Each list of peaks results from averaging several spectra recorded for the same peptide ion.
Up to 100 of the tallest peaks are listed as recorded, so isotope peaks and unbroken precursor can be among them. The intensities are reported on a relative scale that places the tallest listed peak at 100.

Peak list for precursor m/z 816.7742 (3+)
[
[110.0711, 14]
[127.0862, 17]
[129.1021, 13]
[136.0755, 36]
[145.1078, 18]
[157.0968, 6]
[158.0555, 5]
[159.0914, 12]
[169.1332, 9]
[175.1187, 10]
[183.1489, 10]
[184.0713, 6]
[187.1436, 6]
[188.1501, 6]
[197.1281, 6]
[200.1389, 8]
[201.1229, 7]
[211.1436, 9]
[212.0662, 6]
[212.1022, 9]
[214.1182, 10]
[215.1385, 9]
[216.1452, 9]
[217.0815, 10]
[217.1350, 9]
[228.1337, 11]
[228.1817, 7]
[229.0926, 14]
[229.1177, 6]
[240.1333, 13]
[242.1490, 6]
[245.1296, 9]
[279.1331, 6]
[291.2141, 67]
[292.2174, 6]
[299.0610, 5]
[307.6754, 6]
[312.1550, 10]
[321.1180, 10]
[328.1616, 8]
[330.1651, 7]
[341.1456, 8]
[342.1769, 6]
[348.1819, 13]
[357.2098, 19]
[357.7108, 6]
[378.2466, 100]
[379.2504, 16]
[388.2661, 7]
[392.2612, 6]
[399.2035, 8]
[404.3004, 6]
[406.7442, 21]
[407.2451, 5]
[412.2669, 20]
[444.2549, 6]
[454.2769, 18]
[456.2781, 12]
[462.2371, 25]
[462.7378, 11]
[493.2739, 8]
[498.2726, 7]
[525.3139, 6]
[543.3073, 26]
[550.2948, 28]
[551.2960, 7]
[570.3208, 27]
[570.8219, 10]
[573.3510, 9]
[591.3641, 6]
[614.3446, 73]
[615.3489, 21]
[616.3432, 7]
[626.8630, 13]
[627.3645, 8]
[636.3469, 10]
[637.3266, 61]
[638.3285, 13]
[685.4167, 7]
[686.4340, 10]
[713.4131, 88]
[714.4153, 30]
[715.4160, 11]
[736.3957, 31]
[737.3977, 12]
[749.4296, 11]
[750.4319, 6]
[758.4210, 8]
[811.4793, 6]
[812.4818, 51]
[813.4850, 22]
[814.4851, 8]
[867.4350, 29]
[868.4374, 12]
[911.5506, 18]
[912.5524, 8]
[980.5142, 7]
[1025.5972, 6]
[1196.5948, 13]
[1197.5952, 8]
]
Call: [iTRAQ4plex]-APVMAVVVNNIDTLMVSGDSK[iTRAQ4plex]
Estimated confidence: near certain
Alternative assignments: none close
Chemical formula: C100[13C]6H182N26[15N]2O33S2
Bond coverage: 17 of 20
Explained peaks: 378.2466 is y2 | 713.4131 is b6 | 614.3446 is b5 | 291.2141 is y1 | 637.3266 is y5 | 812.4818 is b7 | 736.3957 is y6 | 714.4153 is b6 iso1 | 867.4350 is y7 | 550.2948 is y4 | 543.3073 is b4 | 813.4850 is b7 iso1 | 615.3489 is b5 iso1 | 412.2669 is b3 | 145.1078 is intact tag | 911.5506 is b8 | 379.2504 is y2 iso1 | 229.0926 is internal NN | 638.3285 is y5 iso1 | 1196.5948 is y10 | 868.4374 is y7 iso1 | 737.3977 is y6 iso1 | 715.4160 is b6 iso2 | 228.1337 is internal NI | 214.1182 is internal VN | 217.0815 is internal DT | 312.1550 is internal IDT-H2O | 217.1350 is internal LM-CO | 215.1385 is internal TL | 169.1332 is internal PV-CO | 245.1296 is internal LM | 216.1452 is b1 | 912.5524 is b8 iso1 | 1197.5952 is y10 iso1 | 200.1389 is internal NI-CO | 328.1616 is internal VNN | 399.2035 is internal PVMA | 493.2739 is y3 | 814.4851 is b7 iso2 | 551.2960 is y4 iso1 | 201.1229 is internal ID-CO | 616.3432 is b5 iso2 | 980.5142 is y8 | 498.2726 is internal PVMAV | 330.1651 is internal IDT | 685.4167 is a6 | 197.1281 is internal PV | 292.2174 is y1 iso1 | 1025.5972 is b9 | 229.1177 is internal ID | 188.1501 is a1 | 187.1436 is internal TL-CO | 342.1769 is internal NNI

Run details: Sample: Plasmodium falciparum. Acquired with HCD fragmentation.